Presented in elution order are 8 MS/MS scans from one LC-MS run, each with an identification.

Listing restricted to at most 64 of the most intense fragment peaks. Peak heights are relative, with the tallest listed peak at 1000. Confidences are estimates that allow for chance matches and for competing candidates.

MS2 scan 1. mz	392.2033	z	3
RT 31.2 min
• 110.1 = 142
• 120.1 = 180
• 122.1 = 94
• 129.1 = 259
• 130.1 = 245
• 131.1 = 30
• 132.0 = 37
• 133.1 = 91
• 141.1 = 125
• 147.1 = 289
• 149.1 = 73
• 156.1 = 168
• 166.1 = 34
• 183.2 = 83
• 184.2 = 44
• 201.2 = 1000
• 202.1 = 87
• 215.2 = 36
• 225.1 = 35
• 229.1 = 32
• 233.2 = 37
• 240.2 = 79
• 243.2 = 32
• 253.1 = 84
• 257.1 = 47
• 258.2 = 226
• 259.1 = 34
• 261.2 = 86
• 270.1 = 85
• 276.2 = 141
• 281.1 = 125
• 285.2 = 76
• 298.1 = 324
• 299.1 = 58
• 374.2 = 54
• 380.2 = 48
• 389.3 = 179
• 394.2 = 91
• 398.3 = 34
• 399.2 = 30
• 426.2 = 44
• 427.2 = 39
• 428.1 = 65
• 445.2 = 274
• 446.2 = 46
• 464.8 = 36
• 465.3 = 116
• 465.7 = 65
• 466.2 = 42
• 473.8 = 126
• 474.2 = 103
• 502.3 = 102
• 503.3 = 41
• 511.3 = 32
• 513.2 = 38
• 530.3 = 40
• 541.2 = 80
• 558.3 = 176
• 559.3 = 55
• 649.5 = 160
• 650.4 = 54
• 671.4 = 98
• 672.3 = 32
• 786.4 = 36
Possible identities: {"DIC(cam)HFLLEK": 0.99}
Precursor error: +2.4 ppm
Explained intensity: 43%
Cleavages seen: 7 of 8
Fragment assignments: y1 147.1, y2 276.2, y3 389.3, y4 502.3, y5 649.5, y7(2+) 473.8, y8(2+) 530.3, b2 229.1, y1-H2O 129.1, y2-H2O 258.2, a2 201.2, imm H 110.1, imm F 120.1, y4 13C 503.3, y5 13C 650.4

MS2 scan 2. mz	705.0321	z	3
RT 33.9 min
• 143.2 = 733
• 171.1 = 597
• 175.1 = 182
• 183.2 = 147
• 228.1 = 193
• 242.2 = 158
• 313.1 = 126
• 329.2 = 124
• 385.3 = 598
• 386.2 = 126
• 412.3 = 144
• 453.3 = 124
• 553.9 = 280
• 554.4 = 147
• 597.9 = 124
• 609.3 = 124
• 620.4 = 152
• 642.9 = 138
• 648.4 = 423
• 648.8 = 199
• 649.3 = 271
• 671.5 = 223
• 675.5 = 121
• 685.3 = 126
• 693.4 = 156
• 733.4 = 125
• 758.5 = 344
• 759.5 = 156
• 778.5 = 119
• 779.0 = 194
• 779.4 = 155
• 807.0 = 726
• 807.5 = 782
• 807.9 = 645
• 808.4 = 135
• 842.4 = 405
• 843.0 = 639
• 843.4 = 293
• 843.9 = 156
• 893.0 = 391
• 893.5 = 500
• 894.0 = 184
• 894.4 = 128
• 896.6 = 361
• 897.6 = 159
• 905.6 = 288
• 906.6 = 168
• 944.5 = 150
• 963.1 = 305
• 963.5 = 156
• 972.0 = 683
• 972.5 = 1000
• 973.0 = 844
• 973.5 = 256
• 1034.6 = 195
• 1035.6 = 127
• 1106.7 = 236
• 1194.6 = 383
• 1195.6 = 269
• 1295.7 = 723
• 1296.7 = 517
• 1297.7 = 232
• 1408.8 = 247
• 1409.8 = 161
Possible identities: {"AVGTTAGFITC(cam)EFSSAKPLR": 0.99}
Precursor error: +3.4 ppm
Explained intensity: 49%
Cleavages seen: 15 of 19
Fragment assignments: y1 175.1, y3 385.3, y6 671.5, y7 758.5, y8 905.6, y8(2+) 453.3, y9 1034.6, y10 1194.6, y10(2+) 597.9, y11 1295.7, y11(2+) 648.4, y12 1408.8, y13(2+) 778.5, y14(2+) 807.0, y15(2+) 842.4, y16(2+) 893.0, y18(2+) 972.0, b2 171.1, b3 228.1, b4 329.2, b5-H2O 412.3, a2 143.2, y3 13C 386.2, y7 13C 759.5, y8 13C 906.6, y9 13C 1035.6, y10 13C 1195.6, y11 13C 1296.7, y12 13C 1409.8

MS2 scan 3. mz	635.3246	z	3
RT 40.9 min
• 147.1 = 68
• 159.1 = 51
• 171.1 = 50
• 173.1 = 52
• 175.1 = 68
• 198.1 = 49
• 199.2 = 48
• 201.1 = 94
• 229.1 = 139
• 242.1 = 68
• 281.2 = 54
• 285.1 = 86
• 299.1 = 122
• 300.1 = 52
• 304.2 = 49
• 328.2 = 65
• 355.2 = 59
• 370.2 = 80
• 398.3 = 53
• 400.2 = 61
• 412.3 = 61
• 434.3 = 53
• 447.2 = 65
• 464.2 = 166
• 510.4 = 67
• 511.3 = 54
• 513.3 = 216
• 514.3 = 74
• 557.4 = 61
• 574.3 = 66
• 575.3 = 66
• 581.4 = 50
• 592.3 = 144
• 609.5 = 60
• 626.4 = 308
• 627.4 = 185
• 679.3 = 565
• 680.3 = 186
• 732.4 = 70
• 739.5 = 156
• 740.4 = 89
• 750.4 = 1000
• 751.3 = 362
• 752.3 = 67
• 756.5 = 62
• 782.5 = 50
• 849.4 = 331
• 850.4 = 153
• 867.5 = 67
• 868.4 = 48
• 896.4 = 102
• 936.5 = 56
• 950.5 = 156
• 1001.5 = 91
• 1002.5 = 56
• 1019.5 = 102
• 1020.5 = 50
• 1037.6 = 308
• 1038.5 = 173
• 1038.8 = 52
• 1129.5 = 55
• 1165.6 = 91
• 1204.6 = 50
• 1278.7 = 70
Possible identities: {"IDVGQIIQSTVASQC(cam)ER": 0.99}
Precursor error: +2.6 ppm
Explained intensity: 72%
Cleavages seen: 15 of 16
Fragment assignments: y1 175.1, y2 304.2, y3 464.2, y4 592.3, y5 679.3, y6 750.4, y7 849.4, y8 950.5, y9 1037.6, y10 1165.6, y11 1278.7, y16(2+) 896.4, b2 229.1, b3 328.2, b5 513.3, b6 626.4, b7 739.5, b7(2+) 370.2, b8 867.5, b8(2+) 434.3, y3-NH3 447.2, y6-H2O 732.4, y9-H2O(2+) 510.4, b9-H2O 936.5, a2 201.1, b5 13C 514.3, y5 13C 680.3, b7 13C 740.4, y6 13C 751.3, y7 13C 850.4, b8 13C 868.4, y9 13C 1038.5

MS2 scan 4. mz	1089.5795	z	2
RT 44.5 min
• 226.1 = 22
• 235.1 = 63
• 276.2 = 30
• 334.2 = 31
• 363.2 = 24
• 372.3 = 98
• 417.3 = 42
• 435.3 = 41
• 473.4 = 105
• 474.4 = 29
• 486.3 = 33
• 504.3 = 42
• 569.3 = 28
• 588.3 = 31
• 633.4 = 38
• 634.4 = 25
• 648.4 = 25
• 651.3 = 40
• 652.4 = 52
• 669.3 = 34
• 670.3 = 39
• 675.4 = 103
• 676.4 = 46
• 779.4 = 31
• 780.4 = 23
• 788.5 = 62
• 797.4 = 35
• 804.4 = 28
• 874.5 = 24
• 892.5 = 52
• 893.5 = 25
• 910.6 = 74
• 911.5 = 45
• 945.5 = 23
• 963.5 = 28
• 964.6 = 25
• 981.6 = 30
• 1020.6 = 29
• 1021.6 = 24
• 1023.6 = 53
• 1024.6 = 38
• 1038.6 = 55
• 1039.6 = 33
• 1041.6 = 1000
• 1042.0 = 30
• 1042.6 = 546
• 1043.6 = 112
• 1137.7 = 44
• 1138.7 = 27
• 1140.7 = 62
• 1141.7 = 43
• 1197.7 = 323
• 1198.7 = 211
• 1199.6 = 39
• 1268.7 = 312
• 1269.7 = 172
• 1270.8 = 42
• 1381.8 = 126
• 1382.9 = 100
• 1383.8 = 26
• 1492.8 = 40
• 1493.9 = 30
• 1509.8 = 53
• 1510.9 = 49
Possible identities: {"SFVTSFQLAGVPGVISDTPQK": 0.99}
Precursor error: +3.5 ppm
Explained intensity: 75%
Cleavages seen: 14 of 20
Fragment assignments: y3 372.3, y4 473.4, y5 588.3, y6 675.4, y7 788.5, y10 1041.6, y11 1140.7, y12 1197.7, y13 1268.7, y14 1381.8, y15 1509.8, b2 235.1, b3 334.2, b4 435.3, b6 669.3, b7 797.4, b8 910.6, b9 981.6, b10 1038.6, b11 1137.7, y10-H2O 1023.6, y15-NH3 1492.8, b4-H2O 417.3, b5-H2O 504.3, b6-H2O 651.3, b6-NH3 652.4, b7-H2O 779.4, b8-H2O 892.5, b9-H2O 963.5, b10-H2O 1020.6, y4 13C 474.4, y6 13C 676.4, b8 13C 911.5, b10 13C 1039.6, b11 13C 1138.7, y11 13C 1141.7, y12 13C 1198.7, y13 13C 1269.7, y14 13C 1382.9, y15-NH3 13C 1493.9, y15 13C 1510.9

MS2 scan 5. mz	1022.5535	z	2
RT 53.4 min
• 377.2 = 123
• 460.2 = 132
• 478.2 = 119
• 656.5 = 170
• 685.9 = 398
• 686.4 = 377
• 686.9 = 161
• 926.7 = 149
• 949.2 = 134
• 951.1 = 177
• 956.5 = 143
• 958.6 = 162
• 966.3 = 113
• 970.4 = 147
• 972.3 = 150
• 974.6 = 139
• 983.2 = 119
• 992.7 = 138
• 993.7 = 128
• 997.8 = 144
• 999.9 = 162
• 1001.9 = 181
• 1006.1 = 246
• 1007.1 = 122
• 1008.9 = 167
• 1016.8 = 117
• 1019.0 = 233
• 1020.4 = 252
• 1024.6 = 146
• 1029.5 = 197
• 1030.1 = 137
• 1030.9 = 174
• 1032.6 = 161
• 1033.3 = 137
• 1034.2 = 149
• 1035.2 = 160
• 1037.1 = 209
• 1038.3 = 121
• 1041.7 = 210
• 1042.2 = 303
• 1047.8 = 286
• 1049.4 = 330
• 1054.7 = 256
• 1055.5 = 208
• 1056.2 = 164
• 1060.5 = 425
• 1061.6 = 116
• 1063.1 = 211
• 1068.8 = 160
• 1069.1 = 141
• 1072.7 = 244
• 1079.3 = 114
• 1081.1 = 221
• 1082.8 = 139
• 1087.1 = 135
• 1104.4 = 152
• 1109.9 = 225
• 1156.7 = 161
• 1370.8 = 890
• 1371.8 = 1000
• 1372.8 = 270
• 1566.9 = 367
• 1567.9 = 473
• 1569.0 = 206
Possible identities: {"ASFATPVPGGVGPMTVAMLLK": 0.90}
Precursor error: +1.3 ppm
Explained intensity: 21%
Cleavages seen: 5 of 20
Fragment assignments: y10 1060.5, y14 1370.8, y14(2+) 685.9, y16 1566.9, b4 377.2, b5 478.2, b12 1041.7, b5-H2O 460.2, b7-H2O or y6-H2O 656.5, y10 13C 1061.6

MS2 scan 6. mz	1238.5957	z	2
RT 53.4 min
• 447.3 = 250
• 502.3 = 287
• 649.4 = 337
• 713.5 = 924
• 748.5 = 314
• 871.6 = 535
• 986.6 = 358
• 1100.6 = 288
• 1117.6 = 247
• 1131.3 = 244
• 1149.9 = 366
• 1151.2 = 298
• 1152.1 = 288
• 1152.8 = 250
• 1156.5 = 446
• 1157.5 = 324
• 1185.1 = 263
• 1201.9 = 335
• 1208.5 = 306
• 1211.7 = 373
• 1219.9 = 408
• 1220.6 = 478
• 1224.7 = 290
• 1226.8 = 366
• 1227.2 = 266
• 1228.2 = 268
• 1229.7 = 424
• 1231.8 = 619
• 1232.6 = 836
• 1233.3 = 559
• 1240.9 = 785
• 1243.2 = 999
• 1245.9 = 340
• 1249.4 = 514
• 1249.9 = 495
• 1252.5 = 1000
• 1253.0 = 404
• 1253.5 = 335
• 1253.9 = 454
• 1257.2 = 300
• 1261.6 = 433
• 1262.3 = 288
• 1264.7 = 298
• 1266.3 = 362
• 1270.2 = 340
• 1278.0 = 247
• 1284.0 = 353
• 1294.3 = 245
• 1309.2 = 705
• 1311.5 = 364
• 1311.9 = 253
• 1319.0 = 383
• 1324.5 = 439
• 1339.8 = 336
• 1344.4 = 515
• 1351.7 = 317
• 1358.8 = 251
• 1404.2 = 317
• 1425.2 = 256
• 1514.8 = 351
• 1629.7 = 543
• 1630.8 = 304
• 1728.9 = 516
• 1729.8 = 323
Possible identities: {"FLADMAVVDSYFMDGTPEQVIK": 0.90}
Precursor error: +2.7 ppm
Explained intensity: 23%
Cleavages seen: 10 of 21
Fragment assignments: y6 713.5, y8 871.6, y9 986.6, y10 1117.6, y11 1264.7, y13 1514.8, y14 1629.7, y15 1728.9, b4 447.3, b6 649.4, b7 748.5, y10-NH3 1100.6, precursor-H2O(2+) 1229.7, y14 13C 1630.8, y15 13C 1729.8

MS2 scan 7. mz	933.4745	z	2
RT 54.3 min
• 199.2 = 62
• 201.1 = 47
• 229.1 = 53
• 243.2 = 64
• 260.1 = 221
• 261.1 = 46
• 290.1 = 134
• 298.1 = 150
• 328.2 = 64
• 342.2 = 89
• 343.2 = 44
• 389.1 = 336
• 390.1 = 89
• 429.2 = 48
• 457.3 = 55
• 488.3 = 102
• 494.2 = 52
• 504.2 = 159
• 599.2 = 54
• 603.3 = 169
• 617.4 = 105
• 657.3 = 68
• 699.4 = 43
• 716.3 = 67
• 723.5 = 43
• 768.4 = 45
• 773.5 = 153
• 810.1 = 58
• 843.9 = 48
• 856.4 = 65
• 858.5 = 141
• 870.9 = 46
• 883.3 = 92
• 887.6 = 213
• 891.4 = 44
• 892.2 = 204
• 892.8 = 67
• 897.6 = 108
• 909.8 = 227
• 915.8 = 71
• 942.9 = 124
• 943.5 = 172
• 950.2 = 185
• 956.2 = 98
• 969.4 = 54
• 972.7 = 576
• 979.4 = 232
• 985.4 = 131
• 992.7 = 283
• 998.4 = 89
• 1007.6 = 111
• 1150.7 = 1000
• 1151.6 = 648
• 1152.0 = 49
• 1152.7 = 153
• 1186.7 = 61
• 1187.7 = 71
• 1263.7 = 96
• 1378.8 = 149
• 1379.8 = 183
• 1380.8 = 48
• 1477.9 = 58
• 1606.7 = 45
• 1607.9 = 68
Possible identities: {"VC(cam)EVDIPSLMLDYALK": 0.90}
Precursor error: +1.6 ppm
Explained intensity: 36%
Cleavages seen: 7 of 15
Fragment assignments: y4 494.2, y10 1150.7, y11 1263.7, y12 1378.8, y13 1477.9, b2 260.1, b3 389.1, b4 488.3, b5 603.3, b6 716.3, b14 1606.7, y2-NH3 243.2, b3 13C 390.1, y10 13C 1151.6

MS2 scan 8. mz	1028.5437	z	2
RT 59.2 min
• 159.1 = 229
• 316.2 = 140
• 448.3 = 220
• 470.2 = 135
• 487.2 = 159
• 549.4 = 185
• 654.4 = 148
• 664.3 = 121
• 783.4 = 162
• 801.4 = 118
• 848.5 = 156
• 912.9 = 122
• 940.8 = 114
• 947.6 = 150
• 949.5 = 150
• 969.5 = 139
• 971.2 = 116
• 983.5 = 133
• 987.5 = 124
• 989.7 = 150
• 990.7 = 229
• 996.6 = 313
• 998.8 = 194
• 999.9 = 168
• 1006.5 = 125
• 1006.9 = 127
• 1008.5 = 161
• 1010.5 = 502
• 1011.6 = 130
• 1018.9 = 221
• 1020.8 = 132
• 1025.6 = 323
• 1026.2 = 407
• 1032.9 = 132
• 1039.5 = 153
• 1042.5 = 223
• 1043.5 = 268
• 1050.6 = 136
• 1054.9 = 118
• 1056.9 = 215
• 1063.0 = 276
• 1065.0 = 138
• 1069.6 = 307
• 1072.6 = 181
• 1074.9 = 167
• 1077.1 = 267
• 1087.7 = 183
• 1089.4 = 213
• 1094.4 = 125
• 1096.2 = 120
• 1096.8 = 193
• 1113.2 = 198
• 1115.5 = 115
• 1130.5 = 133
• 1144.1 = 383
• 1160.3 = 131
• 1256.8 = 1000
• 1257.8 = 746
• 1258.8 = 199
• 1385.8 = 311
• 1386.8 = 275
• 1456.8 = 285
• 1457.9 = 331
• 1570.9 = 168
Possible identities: {"GNWELAEPIVVALDTPFGK": 0.99}
Precursor error: +2.5 ppm
Explained intensity: 36%
Cleavages seen: 10 of 18
Fragment assignments: y4 448.3, y5 549.4, y6 664.3, y8 848.5, y9 947.6, y12 1256.8, y13 1385.8, y14 1456.8, b4 487.2, b9 1010.5, b4-NH3 470.2, b6-NH3 654.4, b7-NH3 783.4, imm W 159.1, b9 13C 1011.6, y12 13C 1257.8, y13 13C 1386.8

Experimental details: Sample organism: Nitrosopumilus maritimus SCM1. Recorded for this sample: strain: SCM1; material: whole cells; medium: trace metal clean medium with 1 mM ammonia. The digestion used trypsin. Which instrument? Orbitrap Fusion. Fragment masses are of low resolution, good to about 0.5 m/z.